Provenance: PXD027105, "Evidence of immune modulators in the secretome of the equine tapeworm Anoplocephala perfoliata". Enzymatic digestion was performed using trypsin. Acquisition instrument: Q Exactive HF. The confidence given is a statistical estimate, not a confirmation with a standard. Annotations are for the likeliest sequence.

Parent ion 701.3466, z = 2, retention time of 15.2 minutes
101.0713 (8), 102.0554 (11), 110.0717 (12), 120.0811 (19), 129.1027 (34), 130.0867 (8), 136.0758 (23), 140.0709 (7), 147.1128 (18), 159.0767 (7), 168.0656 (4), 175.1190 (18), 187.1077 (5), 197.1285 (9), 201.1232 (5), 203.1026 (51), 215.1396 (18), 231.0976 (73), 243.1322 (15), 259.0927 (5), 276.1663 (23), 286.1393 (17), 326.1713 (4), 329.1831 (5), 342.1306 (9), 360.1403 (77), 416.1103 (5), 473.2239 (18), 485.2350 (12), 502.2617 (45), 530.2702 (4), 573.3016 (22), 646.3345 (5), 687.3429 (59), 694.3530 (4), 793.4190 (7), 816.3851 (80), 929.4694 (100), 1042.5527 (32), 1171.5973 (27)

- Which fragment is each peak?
  175.12 is y1, 276.17 is y2, 502.26 is y4, 573.30 is y5, 687.34 is y6, 816.39 is y7, 929.47 is y8, 1042.55 is y9, 1171.60 is y10, 231.10 is b2, 360.14 is b3, 473.22 is b4, 485.24 is y4-NH3, 342.13 is b3-H2O, 203.10 is a2, 215.14 is internal EI-CO, 243.13 is internal EI, 259.09 is internal EE, 102.06 is E immonium

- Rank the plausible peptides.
  #1 TEEILENAPETR | 99%